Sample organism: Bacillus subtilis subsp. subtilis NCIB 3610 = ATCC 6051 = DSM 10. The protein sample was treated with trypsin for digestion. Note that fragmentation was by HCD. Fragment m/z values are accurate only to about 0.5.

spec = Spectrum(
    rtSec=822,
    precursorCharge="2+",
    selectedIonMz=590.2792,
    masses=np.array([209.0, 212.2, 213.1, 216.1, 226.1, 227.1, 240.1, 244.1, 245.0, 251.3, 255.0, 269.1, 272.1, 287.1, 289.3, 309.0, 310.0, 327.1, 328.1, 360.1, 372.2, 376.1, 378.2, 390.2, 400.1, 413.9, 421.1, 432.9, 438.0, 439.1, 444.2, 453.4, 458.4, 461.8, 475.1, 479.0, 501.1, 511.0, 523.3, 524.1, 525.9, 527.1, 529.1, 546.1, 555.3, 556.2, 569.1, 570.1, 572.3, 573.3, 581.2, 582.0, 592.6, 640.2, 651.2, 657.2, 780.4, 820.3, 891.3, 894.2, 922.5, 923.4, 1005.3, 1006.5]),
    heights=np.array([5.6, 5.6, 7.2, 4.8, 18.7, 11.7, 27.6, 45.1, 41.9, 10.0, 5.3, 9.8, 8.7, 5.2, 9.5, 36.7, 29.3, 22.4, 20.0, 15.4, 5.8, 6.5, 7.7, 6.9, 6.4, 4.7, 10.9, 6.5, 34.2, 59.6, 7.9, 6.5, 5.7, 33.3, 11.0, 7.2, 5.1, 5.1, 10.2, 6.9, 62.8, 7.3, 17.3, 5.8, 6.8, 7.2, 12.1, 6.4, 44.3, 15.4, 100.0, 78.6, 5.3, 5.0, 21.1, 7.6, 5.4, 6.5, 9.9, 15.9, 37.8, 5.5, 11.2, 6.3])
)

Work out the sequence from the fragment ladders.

Precursor m/z 590.2792 at 2+ works out to 1178.544 Da neutral mass.

The y ions, taken from the C-terminus, build up from water plus a proton (19.018):
y(n) 360.1: +341.1 = a stretch of undetermined residues
y(n) 523.3: +163.2 = Y
y(n) 651.2: +127.9 = K/Q
y(n) 780.4: +129.2 = E
y(n) 894.2: +113.8 = N
Step from the last y ion to MH+: 285.4 = a gap consistent with E + R, or V + W

b ions: N-terminus first, starting mass one proton (1.007):
b(n) 400.1: +399.1 = a stretch of undetermined residues
b(n) 529.1: +129.0 = E
b(n) 657.2: +128.1 = K/Q
b(n) 820.3: +163.1 = Y
b(n) 891.3: +71.0 = A
b(n) 1005.3: +114.0 = N
From the last b ion to the whole peptide (MH+ - H2O): 156.2 = R

That gives [285.4]NE(K/Q)YANR; these steps do not settle the rest.

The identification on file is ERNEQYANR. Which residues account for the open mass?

ER accounts for the 285.4 gap (calc. 285.144).
Total: 1178.543 Da calculated, 1178.544 Da from the precursor.

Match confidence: confident, 99%
Ion assignments: [(269.1, "b(2)-NH3"), (360.1, "y(3)"), (372.2, "a(3)"), (400.1, "b(3)"), (501.1, "a(4)"), (511.0, "b(4)-H2O"), (523.3, "y(4)"), (525.9, "y(8)(2+)"), (529.1, "b(4)"), (581.2, "precursor-H2O(2+)"), (640.2, "b(5)-NH3"), (651.2, "y(5)"), (657.2, "b(5)"), (780.4, "y(6)"), (820.3, "b(6)"), (891.3, "b(7)"), (894.2, "y(7)"), (1005.3, "b(8)"), (1006.5, "b(8)+i")]